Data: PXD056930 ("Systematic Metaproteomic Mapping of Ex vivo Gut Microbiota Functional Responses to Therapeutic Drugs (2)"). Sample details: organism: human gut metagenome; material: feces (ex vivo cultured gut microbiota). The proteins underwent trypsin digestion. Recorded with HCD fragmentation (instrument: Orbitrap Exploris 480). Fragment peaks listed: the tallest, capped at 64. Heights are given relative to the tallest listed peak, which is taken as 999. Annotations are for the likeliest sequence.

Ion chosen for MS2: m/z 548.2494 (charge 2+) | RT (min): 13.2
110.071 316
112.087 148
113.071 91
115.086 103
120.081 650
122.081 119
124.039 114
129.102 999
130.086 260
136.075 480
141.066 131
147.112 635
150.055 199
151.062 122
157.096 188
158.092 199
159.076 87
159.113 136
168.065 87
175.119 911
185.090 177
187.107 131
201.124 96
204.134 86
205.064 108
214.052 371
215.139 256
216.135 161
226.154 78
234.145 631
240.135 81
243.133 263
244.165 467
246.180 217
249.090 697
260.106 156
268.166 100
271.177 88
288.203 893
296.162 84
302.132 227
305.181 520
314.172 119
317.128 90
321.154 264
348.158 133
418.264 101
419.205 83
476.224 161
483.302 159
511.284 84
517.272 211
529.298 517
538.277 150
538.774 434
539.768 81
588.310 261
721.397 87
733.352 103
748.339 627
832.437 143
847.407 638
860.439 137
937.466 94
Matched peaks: y1 at 175.119; y2 at 288.203; y5 at 517.272; y6 at 588.310; y7 at 748.339; y8 at 847.407; b2 at 249.090; b3 at 348.158; y1-NH3 at 158.092; y2-NH3 at 271.177; b2-CH4SO at 185.090; immonium R-NH3 at 112.087
Candidates:
  TM[+15.9949]VC[+57.0215]AGGDIR, 99%
Mass error: -0.6 ppm; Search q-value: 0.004